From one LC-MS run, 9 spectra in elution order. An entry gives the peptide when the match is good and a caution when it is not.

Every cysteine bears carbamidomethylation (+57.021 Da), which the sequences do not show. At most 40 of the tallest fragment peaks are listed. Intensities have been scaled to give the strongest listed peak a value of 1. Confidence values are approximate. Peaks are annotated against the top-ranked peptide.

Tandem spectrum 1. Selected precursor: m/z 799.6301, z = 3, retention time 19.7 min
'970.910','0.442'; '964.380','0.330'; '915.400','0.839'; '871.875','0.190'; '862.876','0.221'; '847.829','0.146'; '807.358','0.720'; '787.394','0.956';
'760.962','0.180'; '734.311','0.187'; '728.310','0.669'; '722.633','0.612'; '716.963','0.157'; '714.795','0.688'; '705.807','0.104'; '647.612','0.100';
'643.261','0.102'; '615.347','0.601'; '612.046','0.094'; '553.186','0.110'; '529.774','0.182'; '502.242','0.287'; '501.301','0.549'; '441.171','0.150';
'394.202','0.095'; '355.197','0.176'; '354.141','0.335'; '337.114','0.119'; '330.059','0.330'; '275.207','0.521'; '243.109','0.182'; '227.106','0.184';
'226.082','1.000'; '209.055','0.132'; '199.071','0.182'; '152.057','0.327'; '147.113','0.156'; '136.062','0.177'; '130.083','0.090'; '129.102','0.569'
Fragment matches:
| m/z | ion |
|---|---|
| 129.102 | y1-H2O |
| 147.113 | y1 |
| 226.082 | b2-H2O |
| 275.207 | y2 |
| 354.141 | b3-H2O |
| 355.197 | internal PEK |
| 394.202 | y7(2+) |
| 441.171 | b4-H3PO4 |
| 501.301 | y4 |
| 502.242 | y9(2+) |
| 615.347 | y5 |
| 643.261 | y11(2+) |
| 787.394 | y7 |
| 964.380 | y18-H3PO4(2+) |
Interpretation: ENQS[Phospho]EGKGSDS[Phospho]DSEGDNPEKK, toss-up; else ENQS[Phospho]EGKGS[Phospho]DSDSEGDNPEKK, long shot; else ENQSEGKGS[Phospho]DS[Phospho]DSEGDNPEKK, long shot; else ENQS[Phospho]EGKGSDSDS[Phospho]EGDNPEKK, long shot
The site of the modification is ambiguous.

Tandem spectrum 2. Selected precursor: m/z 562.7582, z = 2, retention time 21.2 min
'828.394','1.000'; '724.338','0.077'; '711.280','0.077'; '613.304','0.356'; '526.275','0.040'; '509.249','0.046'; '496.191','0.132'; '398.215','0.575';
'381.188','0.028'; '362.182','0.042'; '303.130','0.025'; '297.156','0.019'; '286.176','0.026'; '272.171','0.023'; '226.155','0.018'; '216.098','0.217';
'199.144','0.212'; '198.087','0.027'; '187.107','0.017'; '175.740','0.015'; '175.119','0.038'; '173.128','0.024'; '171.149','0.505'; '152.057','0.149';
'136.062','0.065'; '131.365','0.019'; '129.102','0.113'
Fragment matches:
| m/z | ion |
|---|---|
| 171.149 | a2 |
| 175.119 | y1 |
| 187.107 | internal VS |
| 198.087 | internal SQ-H2O |
| 199.144 | b2 |
| 216.098 | internal SQ |
| 286.176 | b3 |
| 303.130 | internal SQS |
| 398.215 | y4-H3PO4 |
| 496.191 | y4 |
| 526.275 | y5-H3PO4 |
| 613.304 | y6-H3PO4 |
| 711.280 | y6 |
| 828.394 | y8-H3PO4 |
Interpretation: VVSQSQPGS[Phospho]R, near certain

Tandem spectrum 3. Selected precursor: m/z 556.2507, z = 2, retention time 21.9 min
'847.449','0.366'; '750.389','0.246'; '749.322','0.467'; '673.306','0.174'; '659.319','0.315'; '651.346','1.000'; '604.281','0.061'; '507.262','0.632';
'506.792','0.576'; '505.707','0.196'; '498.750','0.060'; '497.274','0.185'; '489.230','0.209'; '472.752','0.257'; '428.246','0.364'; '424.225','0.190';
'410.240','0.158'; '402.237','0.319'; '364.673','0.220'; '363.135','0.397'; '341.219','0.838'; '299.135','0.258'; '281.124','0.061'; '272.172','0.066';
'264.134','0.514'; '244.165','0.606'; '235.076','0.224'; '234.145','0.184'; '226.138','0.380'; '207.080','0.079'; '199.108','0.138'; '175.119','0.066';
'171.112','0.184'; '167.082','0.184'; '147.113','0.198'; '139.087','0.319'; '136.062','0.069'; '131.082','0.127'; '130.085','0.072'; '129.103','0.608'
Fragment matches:
| m/z | ion |
|---|---|
| 129.103 | y1-H2O |
| 130.085 | y1-NH3 |
| 147.113 | y1 |
| 167.082 | b2-H3PO4 |
| 244.165 | y2 |
| 264.134 | b3-H3PO4 |
| 341.219 | y3 |
| 424.225 | y8(2+) |
| 472.752 | y9(2+) |
| 507.262 | p-H3PO4(2+) |
| 604.281 | internal PPNASH |
| 673.306 | b7-H3PO4 |
| 750.389 | y7 |
| 847.449 | y8 |
Interpretation: S[Phospho]PPNASHPPK, near certain

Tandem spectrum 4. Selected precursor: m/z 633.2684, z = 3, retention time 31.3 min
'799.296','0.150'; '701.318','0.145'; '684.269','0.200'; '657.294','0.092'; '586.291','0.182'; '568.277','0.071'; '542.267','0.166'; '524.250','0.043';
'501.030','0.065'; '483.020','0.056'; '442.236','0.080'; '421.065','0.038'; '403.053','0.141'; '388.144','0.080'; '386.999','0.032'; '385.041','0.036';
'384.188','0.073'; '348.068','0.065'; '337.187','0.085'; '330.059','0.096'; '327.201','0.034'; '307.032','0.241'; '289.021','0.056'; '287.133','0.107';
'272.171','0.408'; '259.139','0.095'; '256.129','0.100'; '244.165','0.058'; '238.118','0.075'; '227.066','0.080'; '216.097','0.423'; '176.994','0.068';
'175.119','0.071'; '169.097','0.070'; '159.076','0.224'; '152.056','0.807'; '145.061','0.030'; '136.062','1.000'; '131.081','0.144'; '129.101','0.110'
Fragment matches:
| m/z | ion |
|---|---|
| 131.081 | a2 |
| 159.076 | b2 |
| 175.119 | y1 |
| 216.097 | b3 |
| 238.118 | internal PAS-H2O |
| 256.129 | internal PAS |
| 259.139 | a4 |
| 272.171 | y2 |
| 287.133 | b4 |
| 384.188 | b5 |
| 388.144 | internal SGQD |
| 442.236 | y4-H3PO4 |
| 524.250 | b7-H2O |
| 586.291 | y6-H3PO4 |
| 684.269 | y6 |
| 701.318 | y7-H3PO4 |
| 799.296 | y7 |
Interpretation: SAGAPASVSGQDADGSTS[Phospho]PR, very likely

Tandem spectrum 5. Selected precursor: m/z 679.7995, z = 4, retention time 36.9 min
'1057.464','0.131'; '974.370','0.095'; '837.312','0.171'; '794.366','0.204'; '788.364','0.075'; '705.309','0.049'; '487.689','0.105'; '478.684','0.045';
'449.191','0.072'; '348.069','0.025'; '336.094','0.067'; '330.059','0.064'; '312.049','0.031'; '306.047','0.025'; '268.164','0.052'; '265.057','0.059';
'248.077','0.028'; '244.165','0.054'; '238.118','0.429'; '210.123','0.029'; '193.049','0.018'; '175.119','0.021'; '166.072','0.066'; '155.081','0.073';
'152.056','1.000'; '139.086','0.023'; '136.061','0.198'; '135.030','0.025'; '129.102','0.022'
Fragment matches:
| m/z | ion |
|---|---|
| 155.081 | internal PG |
| 175.119 | y1 |
| 238.118 | b3-H3PO4 |
| 265.057 | b2 |
| 268.164 | internal PGL |
| 336.094 | b3 |
| 449.191 | y3 |
| 478.684 | y8-H2O(2+) |
| 487.689 | y8(2+) |
| 705.309 | y20(3+) |
| 794.366 | y23(3+) |
| 837.312 | y7 |
| 974.370 | y8 |
| 1057.464 | y20(2+) |
Interpretation: S[Phospho]PAPGLASGDRPPSVSSVHSEGDCNR, very likely

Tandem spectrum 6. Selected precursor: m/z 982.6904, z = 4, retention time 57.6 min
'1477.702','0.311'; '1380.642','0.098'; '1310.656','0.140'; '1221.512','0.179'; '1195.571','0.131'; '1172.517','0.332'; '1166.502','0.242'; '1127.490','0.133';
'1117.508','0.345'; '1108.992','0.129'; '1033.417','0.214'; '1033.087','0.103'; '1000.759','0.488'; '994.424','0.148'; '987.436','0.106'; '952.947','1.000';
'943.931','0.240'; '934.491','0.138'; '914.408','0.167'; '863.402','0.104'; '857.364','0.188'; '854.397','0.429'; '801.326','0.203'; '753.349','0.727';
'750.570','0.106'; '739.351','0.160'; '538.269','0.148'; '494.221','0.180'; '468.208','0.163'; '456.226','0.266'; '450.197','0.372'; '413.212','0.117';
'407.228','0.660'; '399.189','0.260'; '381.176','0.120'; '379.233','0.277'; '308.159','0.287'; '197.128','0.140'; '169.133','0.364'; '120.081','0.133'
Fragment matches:
| m/z | ion |
|---|---|
| 120.081 | imm F |
| 169.133 | internal VP-CO |
| 197.128 | internal VP |
| 308.159 | b3 |
| 379.233 | a4 |
| 399.189 | y10(3+) |
| 407.228 | b4 |
| 413.212 | y3 |
| 456.226 | internal PVMQ |
| 538.269 | b5 |
| 739.351 | y13(2+) |
| 753.349 | y6 |
| 854.397 | y7 |
| 863.402 | b9-H2O |
| 952.947 | y18-H3PO4(2+) |
| 1117.508 | y22-H3PO4(2+) |
| 1166.502 | y22(2+) |
| 1195.571 | y10 |
| 1221.512 | y23-H2O(2+) |
| 1380.642 | y12 |
| 1477.702 | y13 |
Interpretation: [Gln->pyro-Glu]-QVPVMQGTGMQGASIQGGSQPGGFS[Phospho]PGQNQVTPQDHEK, very likely

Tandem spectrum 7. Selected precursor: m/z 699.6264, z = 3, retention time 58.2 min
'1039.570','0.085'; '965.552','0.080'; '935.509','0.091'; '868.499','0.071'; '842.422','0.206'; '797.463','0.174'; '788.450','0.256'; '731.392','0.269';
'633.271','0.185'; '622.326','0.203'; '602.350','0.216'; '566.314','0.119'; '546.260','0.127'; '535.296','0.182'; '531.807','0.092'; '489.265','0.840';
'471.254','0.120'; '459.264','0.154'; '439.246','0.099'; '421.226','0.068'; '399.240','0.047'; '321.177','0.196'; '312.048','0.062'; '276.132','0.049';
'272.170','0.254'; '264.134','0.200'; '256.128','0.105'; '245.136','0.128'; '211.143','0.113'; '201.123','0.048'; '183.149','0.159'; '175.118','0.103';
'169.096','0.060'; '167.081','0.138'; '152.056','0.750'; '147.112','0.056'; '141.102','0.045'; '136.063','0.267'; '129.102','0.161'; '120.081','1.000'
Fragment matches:
| m/z | ion |
|---|---|
| 120.081 | imm F |
| 129.102 | y1-H2O |
| 141.102 | internal PA-CO |
| 147.112 | y1 |
| 169.096 | internal PA |
| 183.149 | internal LP-CO |
| 201.123 | internal SL |
| 211.143 | internal LP |
| 245.136 | y5(2+) |
| 256.128 | internal PAS |
| 276.132 | internal FQ |
| 321.177 | y3 |
| 421.226 | y8-H2O(2+) |
| 471.254 | y5-H2O |
| 489.265 | y5 |
| 602.350 | y6 |
| 731.392 | y7 |
| 842.422 | y8-NH3 |
Interpretation: SGSLDDS[Phospho]FSDFQELPASSK, long shot; else SGSLDDSFS[Phospho]DFQELPASSK, long shot; else SGS[Phospho]LDDSFSDFQELPASSK, long shot; else S[Phospho]GSLDDSFSDFQELPASSK, long shot
The site of the modification is ambiguous.

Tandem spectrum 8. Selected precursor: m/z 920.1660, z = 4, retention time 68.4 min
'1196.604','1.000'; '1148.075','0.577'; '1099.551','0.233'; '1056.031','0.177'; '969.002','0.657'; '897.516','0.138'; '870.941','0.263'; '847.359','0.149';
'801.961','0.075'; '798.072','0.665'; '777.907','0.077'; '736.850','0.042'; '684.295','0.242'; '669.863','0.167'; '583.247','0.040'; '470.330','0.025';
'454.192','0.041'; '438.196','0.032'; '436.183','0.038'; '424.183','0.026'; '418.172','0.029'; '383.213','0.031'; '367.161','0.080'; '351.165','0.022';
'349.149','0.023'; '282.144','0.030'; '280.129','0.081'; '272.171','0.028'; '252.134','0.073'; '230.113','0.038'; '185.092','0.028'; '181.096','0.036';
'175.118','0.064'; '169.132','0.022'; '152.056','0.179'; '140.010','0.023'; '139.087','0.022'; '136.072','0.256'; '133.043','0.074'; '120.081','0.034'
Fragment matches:
| m/z | ion |
|---|---|
| 120.081 | imm F |
| 133.043 | imm C(cam) |
| 175.118 | y1 |
| 185.092 | internal PS |
| 280.129 | b3-H3PO4 |
| 282.144 | internal PPS |
| 367.161 | b4-H3PO4 |
| 383.213 | y3 |
| 454.192 | b5-H3PO4 |
| 669.863 | y11(2+) |
| 777.907 | y13(2+) |
| 798.072 | y21(3+) |
| 870.941 | y14(2+) |
| 969.002 | y16(2+) |
| 1056.031 | y18(2+) |
| 1099.551 | y19(2+) |
| 1148.075 | y20(2+) |
| 1196.604 | y21(2+) |
Interpretation: [Acetyl]-AS[Phospho]PSSFTYYCPPSSSPVWSEPLYSLRPEHAR, toss-up; else [Acetyl]-ASPSSFTY[Phospho]YCPPSSSPVWSEPLYSLRPEHAR, long shot; else [Acetyl]-ASPS[Phospho]SFTYYCPPSSSPVWSEPLYSLRPEHAR, long shot; else [Acetyl]-ASPSSFTYY[Phospho]CPPSSSPVWSEPLYSLRPEHAR, long shot
The site of the modification is ambiguous.

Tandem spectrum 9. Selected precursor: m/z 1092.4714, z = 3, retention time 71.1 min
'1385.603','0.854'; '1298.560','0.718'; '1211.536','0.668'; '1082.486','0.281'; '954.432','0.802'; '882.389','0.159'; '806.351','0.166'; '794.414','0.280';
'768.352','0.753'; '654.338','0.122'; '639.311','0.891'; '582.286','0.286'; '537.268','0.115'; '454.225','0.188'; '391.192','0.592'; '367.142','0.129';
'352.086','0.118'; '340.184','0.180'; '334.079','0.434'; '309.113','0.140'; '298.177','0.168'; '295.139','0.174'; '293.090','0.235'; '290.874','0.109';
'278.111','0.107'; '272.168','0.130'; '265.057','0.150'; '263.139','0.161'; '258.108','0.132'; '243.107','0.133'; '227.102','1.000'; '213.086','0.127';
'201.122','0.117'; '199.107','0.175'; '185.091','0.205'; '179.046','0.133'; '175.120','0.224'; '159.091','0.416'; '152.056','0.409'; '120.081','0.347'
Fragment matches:
| m/z | ion |
|---|---|
| 120.081 | imm F |
| 159.091 | imm W |
| 175.120 | y1 |
| 185.091 | internal PS |
| 199.107 | internal PE-CO |
| 201.122 | internal SL |
| 227.102 | internal PE |
| 243.107 | internal NQ |
| 258.108 | internal EQ |
| 265.057 | b2 |
| 298.177 | internal PSL |
| 334.079 | b3-H2O |
| 340.184 | internal PEL |
| 352.086 | b3 |
| 391.192 | y3 |
| 582.286 | internal PELNQ |
| 639.311 | y5 |
| 768.352 | y6 |
| 954.432 | y7 |
| 1082.486 | y8 |
| 1211.536 | y9 |
| 1298.560 | y10 |
| 1385.603 | y11 |
Interpretation: S[Phospho]PSMPSLNQTWPELNQSSEQWETFSER, toss-up; else SPS[Phospho]MPSLNQTWPELNQSSEQWETFSER, long shot; else SPSMPS[Phospho]LNQTWPELNQSSEQWETFSER, long shot
The site of the modification is ambiguous.

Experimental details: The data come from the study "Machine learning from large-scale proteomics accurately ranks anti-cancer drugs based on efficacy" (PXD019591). Taxonomy: Homo sapiens. Sample details: material: cancer cell line. The protease here was trypsin. The instrument used was Q Exactive Plus.